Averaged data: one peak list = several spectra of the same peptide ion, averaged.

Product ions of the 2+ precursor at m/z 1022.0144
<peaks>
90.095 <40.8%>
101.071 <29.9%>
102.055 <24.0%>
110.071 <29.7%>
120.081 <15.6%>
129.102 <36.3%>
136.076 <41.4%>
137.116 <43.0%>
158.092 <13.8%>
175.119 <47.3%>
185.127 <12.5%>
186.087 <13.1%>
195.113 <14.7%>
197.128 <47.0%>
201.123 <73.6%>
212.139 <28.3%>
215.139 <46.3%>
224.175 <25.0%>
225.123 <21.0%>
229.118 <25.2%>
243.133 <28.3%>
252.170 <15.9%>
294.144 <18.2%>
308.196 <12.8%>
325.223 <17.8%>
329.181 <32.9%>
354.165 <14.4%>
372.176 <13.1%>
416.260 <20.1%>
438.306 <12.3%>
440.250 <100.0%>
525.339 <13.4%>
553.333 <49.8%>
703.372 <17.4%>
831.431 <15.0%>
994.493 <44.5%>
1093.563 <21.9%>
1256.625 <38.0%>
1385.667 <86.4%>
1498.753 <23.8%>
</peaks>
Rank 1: DLM[+57.0215]KIEYVYQSAEQLR
Confidence: tentative
Runners-up: DLMK[+57.0215]IEYVYQSAEQLR [speculative]
These differ only in where the modification sits.
From protein: Glucose-1-phosphatase (agp, P19926) | Organism: Escherichia coli
Interpreted peaks (first sequence):
<peaks>
90.095 <40.8%> unknown
101.071 <29.9%> immonium Q
102.055 <24.0%> immonium E
110.071 <29.7%> unknown
120.081 <15.6%> unknown
129.102 <36.3%> unknown
136.076 <41.4%> immonium Y
137.116 <43.0%> unknown
158.092 <13.8%> y1-NH3+
175.119 <47.3%> y1+
185.127 <12.5%> unknown
186.087 <13.1%> unknown
195.113 <14.7%> unknown
197.128 <47.0%> unknown
201.123 <73.6%> a2+
212.139 <28.3%> unknown
215.139 <46.3%> unknown
224.175 <25.0%> unknown
225.123 <21.0%> unknown
229.118 <25.2%> b2+
243.133 <28.3%> unknown
252.170 <15.9%> unknown
294.144 <18.2%> unknown
308.196 <12.8%> unknown
325.223 <17.8%> unknown
329.181 <32.9%> unknown
354.165 <14.4%> unknown
372.176 <13.1%> unknown
416.260 <20.1%> y3+
438.306 <12.3%> unknown
440.250 <100.0%> unknown
525.339 <13.4%> unknown
553.333 <49.8%> unknown
703.372 <17.4%> y6+
831.431 <15.0%> y7+
994.493 <44.5%> y8+
1093.563 <21.9%> y9+
1256.625 <38.0%> y10+
1385.667 <86.4%> y11+
1498.753 <23.8%> unknown
</peaks>

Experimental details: The sample comes from Escherichia coli. Ion dissociation was performed by HCD.